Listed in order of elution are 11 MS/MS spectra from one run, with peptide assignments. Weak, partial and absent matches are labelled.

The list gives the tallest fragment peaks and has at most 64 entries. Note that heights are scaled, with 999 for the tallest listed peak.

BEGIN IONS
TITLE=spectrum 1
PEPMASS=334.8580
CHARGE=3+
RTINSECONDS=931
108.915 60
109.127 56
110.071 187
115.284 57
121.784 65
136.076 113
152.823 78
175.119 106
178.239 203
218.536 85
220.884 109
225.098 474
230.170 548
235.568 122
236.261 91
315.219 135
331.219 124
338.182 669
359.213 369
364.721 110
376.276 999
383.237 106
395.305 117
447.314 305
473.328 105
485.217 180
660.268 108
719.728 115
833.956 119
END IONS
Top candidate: SHIM[Oxidation]AAK[TMT6plex]
ID confidence: confident
Alternative assignments: n/a
Fragment matches: 110.07 = imm H, 225.10 = b2, 230.17 = whole tag, 338.18 = b3, 376.28 = y1, 447.31 = y2, 485.22 = b4

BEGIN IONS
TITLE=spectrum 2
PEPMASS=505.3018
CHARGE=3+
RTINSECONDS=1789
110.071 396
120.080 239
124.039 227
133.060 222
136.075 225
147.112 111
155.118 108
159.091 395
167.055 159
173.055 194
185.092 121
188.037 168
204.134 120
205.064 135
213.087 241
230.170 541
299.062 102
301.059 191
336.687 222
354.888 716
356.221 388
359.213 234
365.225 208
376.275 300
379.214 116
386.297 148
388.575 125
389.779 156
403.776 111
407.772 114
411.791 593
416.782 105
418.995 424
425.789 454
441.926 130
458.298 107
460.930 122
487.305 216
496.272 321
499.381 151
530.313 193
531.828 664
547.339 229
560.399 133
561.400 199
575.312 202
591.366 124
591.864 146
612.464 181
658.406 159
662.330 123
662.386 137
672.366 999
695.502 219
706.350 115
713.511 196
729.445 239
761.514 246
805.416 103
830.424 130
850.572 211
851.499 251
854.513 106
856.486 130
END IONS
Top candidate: VNSK[TMT6plex]ALPSAIER
ID confidence: unlikely
Alternative assignments: n/a
Fragment matches: 230.17 = whole tag, 336.69 = y6++, 356.22 = b5-H2O++, 365.23 = b5++, 575.31 = y5, 658.41 = b4, 672.37 = y6, 729.45 = b5, 856.49 = y8

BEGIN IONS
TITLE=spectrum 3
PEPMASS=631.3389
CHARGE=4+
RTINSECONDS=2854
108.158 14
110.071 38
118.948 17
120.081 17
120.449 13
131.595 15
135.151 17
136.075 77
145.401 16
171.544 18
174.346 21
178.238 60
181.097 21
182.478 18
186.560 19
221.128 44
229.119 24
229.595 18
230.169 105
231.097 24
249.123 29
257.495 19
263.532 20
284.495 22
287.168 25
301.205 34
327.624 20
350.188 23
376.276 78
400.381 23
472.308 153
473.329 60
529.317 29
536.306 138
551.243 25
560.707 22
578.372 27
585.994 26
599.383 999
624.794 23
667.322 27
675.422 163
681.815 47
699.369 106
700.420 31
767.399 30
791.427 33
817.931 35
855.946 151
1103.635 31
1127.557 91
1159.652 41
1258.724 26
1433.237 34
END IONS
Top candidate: K[TMT6plex]NLDSTTVAVHGEEIYC[Carbamidomethyl]K[TMT6plex]
ID confidence: probable
Alternative assignments: [TMT6plex]-KNLDSTTVAVHGEEIYC[Carbamidomethyl]K[TMT6plex] [unlikely]
Fragment matches under the best match: 110.07 = imm H, 136.08 = imm Y, 230.17 = whole tag, 350.19 = y3++, 376.28 = y1, 472.31 = b2, 536.31 = y2, 699.37 = y3, 700.42 = b4, 767.40 = y11++, 791.43 = b13++, 817.93 = y12++, 855.95 = b14++, 1127.56 = y7, 1159.65 = b9, 1258.72 = b10

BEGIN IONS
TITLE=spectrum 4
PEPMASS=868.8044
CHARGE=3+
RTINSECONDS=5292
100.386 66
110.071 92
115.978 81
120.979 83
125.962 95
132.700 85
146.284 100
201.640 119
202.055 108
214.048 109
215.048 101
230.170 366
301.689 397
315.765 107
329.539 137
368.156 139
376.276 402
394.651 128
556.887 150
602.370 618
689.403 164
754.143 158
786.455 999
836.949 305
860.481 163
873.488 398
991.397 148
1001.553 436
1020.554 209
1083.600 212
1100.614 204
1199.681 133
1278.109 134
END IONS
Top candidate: QVIHPNQIAVVQEQFSPSPEK[TMT6plex]
ID confidence: probable
Alternative assignments: n/a
Fragment matches: 110.07 = imm H, 230.17 = whole tag, 301.69 = y3++, 376.28 = y1, 602.37 = y3, 689.40 = y4, 786.46 = y5, 873.49 = y6, 1001.55 = b9, 1020.55 = y7, 1083.60 = b10-NH3, 1100.61 = b10, 1199.68 = b11

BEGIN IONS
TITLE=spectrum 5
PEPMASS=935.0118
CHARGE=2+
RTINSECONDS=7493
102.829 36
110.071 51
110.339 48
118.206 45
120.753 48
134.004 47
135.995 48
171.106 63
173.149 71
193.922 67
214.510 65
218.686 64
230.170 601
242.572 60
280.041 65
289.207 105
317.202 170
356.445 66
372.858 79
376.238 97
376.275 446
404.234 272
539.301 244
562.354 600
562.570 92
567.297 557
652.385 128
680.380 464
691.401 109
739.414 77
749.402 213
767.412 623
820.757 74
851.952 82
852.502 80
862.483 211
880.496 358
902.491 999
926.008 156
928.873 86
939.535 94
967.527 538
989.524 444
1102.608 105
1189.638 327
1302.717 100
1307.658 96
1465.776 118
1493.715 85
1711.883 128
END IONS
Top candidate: [TMT6plex]-SSYLSLSPNEWK[TMT6plex]
ID confidence: confident
Alternative assignments: n/a
Fragment matches: 230.17 = whole tag, 289.21 = a1, 317.20 = b1, 376.24 = a2, 376.28 = y1, 404.23 = b2, 539.30 = a3, 562.35 = y2, 567.30 = b3, 652.39 = a4, 680.38 = b4, 691.40 = y3, 739.41 = a5, 749.40 = b5-H2O, 767.41 = b5, 852.50 = a6, 862.48 = b6-H2O, 880.50 = b6, 902.49 = y5, 926.01 = parent-H2O++, 939.54 = a7, 967.53 = b7, 989.52 = y6, 1102.61 = y7, 1189.64 = y8, 1302.72 = y9, 1307.66 = b10, 1465.78 = y10

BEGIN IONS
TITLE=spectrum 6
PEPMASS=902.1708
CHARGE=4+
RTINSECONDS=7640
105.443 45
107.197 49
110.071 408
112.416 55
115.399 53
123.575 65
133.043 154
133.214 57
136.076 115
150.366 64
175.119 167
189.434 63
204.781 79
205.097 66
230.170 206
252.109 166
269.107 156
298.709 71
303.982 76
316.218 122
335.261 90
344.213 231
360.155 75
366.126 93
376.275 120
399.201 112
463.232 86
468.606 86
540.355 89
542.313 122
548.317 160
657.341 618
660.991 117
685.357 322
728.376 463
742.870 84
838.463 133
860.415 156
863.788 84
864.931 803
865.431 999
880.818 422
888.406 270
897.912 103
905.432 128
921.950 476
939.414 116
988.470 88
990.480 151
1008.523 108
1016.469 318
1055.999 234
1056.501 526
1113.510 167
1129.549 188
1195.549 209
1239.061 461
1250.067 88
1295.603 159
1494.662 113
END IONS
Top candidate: [TMT6plex]-NPTDAC[Carbamidomethyl]QLSYDMHNPFDIC[Carbamidomethyl]AASYRPIYR isolated at M+1
ID confidence: confident
Alternative assignments: n/a
Fragment matches: 110.07 = imm H, 133.04 = imm C(cam), 136.08 = imm Y, 175.12 = y1, 230.17 = whole tag, 252.11 = int. HN, 269.11 = int. MH, 316.22 = a1, 344.21 = b1, 360.16 = int. PFD, 366.13 = int. SYD, 542.31 = b3, 548.32 = y4, 657.34 = b4, 685.36 = y11++, 728.38 = b5, 742.87 = y12++, 860.42 = a6, 864.93 = y14++, 865.43 = y14++ M+1, 888.41 = b6, 921.95 = y15++, 988.47 = a7, 990.48 = y16++, 1008.52 = y8-NH3, 1016.47 = b7, 1056.00 = y17++, 1056.50 = y17++ M+1, 1113.51 = y18++, 1129.55 = b8, 1494.66 = b11

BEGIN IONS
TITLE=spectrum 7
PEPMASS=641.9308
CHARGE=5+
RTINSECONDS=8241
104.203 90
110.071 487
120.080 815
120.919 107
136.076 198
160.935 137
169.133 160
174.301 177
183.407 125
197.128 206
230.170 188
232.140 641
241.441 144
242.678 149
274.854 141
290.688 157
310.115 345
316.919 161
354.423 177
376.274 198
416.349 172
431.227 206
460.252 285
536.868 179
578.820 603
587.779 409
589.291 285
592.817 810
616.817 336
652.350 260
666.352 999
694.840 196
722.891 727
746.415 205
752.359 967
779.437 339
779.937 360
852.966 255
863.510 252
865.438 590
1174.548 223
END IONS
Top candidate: VDDK[TMT6plex]VNFHFILFNNVDGHLYELDGR
ID confidence: probable
Alternative assignments: n/a
Fragment matches: 110.07 = imm H, 120.08 = imm F, 136.08 = imm Y, 230.17 = whole tag, 232.14 = y2, 310.12 = int. DGH, 460.25 = y4, 587.78 = y10++, 589.29 = y5, 592.82 = b8++, 666.35 = b9++, 722.89 = b10++, 752.36 = y6, 779.44 = b11++, 779.94 = b11++ M+1, 852.97 = b12++, 865.44 = y7, 1174.55 = y10

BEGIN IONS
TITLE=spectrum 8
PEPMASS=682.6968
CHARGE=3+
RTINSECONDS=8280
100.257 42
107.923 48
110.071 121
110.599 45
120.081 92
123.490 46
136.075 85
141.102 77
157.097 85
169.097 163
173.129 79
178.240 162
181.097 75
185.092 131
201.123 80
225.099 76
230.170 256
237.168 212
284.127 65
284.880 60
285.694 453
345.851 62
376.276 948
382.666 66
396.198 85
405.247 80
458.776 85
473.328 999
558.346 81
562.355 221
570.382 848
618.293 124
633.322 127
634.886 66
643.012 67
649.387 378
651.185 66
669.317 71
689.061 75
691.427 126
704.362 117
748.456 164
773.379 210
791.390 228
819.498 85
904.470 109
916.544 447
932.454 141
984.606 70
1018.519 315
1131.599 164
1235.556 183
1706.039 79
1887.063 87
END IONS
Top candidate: SPPFFENLTSDIQPPK[TMT6plex]
ID confidence: probable
Alternative assignments: n/a
Fragment matches: 120.08 = imm F, 157.10 = a2, 185.09 = b2, 230.17 = whole tag, 237.17 = y2++, 285.69 = y3++, 376.28 = y1, 473.33 = y2, 570.38 = y3, 618.29 = int. PPFFE, 932.45 = b8, 1235.56 = b11

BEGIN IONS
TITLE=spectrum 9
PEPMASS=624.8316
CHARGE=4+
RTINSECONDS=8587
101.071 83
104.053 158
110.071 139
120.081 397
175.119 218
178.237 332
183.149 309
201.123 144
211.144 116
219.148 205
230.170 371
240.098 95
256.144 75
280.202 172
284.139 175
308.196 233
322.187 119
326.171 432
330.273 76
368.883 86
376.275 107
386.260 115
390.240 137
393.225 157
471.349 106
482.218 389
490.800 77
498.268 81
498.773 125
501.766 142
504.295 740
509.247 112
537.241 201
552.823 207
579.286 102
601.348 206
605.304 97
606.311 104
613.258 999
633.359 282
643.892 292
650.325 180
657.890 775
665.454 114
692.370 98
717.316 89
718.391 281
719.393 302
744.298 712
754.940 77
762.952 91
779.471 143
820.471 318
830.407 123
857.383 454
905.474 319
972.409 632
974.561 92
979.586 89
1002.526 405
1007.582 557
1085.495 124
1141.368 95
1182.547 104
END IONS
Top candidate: LDGNHLK[TMT6plex]PPIPLDLMMC[Carbamidomethyl]FR
ID confidence: confident
Alternative assignments: n/a
Fragment matches: 104.05 = imm M, 110.07 = imm H, 120.08 = imm F, 175.12 = y1, 183.15 = int. PI-CO, 201.12 = a2, 211.14 = int. PI, 230.17 = whole tag, 308.20 = int. PPI, 322.19 = y2, 326.17 = int. PLD, 368.88 = b8+++, 471.35 = int. LK[TMT6plex], 482.22 = y3, 504.30 = b7++, 509.25 = a5, 537.24 = b5, 552.82 = b8++, 601.35 = b9++, 613.26 = y4, 633.36 = int. PPIPLD, 650.33 = b6, 657.89 = b10++, 665.45 = int. LK[TMT6plex]PP, 744.30 = y5, 762.95 = b12++, 820.47 = b13++, 857.38 = y6, 972.41 = y7, 979.59 = a7, 1007.58 = b7, 1085.50 = y8, 1182.55 = y9

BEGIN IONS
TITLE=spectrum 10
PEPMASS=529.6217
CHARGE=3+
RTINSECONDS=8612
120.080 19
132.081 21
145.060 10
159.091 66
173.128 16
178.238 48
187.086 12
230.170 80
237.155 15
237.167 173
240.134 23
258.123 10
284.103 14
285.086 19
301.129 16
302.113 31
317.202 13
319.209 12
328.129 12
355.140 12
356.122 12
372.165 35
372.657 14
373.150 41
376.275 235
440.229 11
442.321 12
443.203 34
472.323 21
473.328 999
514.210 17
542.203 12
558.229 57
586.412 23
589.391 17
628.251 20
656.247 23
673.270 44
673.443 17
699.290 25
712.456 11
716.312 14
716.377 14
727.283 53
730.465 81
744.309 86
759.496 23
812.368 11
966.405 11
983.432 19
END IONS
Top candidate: WDAWNALGSLPK[TMT6plex]
ID confidence: confident
Alternative assignments: n/a
Fragment matches: 145.06 = int. GS, 159.09 = imm W, 230.17 = whole tag, 237.17 = y2++, 258.12 = int. AW, 284.10 = b2-H2O, 301.13 = int. WN, 302.11 = b2, 355.14 = b3-H2O, 372.17 = int. AWN, 373.15 = b3, 376.28 = y1, 443.20 = int. AWNA, 473.33 = y2, 586.41 = y3, 656.25 = b5-NH3, 673.27 = b5, 673.44 = y4, 712.46 = y5-H2O, 716.31 = a6, 727.28 = b6-NH3, 730.47 = y5, 744.31 = b6, 983.43 = b9-H2O

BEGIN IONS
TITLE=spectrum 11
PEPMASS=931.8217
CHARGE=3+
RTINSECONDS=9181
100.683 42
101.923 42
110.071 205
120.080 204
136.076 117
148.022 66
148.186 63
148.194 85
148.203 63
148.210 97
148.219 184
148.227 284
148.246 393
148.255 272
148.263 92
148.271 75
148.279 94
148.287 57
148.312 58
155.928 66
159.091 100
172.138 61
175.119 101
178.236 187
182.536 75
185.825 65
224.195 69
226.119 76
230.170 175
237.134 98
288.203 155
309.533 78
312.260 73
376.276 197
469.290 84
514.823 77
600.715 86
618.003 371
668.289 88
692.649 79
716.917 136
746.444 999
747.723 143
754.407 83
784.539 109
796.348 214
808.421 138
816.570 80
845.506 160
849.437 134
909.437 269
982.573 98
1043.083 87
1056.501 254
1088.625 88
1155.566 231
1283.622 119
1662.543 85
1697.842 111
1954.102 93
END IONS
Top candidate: [TMT6plex]-C[Carbamidomethyl]YDQIFVQ[Deamidated]WDLLHVPC[Carbamidomethyl]LK[TMT6plex]
ID confidence: likely
Alternative assignments: [TMT6plex]-C[Carbamidomethyl]YDQIFVQWDLLHVPC[Carbamidomethyl]LK[TMT6plex] isolated at M+1 [unlikely]
Fragment matches under the best match: 110.07 = imm H, 120.08 = imm F, 136.08 = imm Y, 159.09 = imm W, 230.17 = whole tag, 376.28 = y1, 668.29 = b3, 746.44 = y4, 796.35 = b4, 845.51 = y5, 909.44 = b5, 982.57 = y6, 1056.50 = b6, 1155.57 = b7

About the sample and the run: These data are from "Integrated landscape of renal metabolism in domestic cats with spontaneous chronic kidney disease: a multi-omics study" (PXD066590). In terms of species, the sample is from Felis catus. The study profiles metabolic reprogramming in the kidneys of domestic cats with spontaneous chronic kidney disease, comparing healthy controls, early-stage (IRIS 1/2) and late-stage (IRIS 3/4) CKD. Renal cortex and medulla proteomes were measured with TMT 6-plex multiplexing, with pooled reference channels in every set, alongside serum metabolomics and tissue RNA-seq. Recorded for this sample: material: kidney medulla. The protein sample was treated with trypsin for digestion. Spectrometer: Orbitrap Fusion Lumos.